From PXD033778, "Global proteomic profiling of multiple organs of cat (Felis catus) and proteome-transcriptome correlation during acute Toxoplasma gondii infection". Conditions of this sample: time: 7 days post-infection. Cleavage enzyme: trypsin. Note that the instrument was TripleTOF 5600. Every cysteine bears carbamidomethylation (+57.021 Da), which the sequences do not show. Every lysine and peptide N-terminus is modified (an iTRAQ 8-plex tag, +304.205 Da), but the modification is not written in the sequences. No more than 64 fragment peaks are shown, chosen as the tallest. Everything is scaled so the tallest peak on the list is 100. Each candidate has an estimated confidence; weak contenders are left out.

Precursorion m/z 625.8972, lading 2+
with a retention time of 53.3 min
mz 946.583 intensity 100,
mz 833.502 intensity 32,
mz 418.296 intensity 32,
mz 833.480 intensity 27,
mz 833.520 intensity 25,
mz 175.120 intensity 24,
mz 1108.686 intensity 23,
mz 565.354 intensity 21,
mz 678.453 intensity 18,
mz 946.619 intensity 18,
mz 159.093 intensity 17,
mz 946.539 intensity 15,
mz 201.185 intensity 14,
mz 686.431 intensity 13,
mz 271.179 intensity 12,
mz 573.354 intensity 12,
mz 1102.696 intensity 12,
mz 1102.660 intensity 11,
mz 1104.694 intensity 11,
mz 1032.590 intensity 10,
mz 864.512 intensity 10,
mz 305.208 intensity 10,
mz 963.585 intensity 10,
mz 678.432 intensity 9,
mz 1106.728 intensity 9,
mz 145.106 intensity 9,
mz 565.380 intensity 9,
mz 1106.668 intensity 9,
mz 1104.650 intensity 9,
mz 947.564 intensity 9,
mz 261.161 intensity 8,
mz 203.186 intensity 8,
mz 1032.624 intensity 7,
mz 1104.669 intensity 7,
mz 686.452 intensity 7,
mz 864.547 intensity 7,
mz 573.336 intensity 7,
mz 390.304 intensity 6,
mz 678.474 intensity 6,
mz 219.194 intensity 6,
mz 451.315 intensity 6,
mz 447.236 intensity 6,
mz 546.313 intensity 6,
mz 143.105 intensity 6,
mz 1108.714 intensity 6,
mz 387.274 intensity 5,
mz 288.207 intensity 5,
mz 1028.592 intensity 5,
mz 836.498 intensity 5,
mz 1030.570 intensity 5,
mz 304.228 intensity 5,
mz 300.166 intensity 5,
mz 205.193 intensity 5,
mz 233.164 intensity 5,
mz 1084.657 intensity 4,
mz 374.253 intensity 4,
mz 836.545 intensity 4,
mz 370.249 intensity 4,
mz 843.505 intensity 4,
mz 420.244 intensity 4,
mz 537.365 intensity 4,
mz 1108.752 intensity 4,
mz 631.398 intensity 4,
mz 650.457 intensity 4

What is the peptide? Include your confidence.
LFIWVLR
Estimated confidence: secure
Could also be: none close

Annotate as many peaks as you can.
m/z 175.120: y_1
m/z 288.207: y_2
m/z 387.274: y_3
m/z 573.354: y_4
m/z 686.431: y_5
m/z 833.502: y_6
m/z 418.296: b_1
m/z 678.453: b_3
m/z 864.512: b_4
m/z 963.585: b_5
m/z 271.179: y_2-NH3
m/z 370.249: y_3-NH3
m/z 390.304: a_1
m/z 537.365: a_2
m/z 650.457: a_3
m/z 447.236: int FIW
m/z 159.093: imm W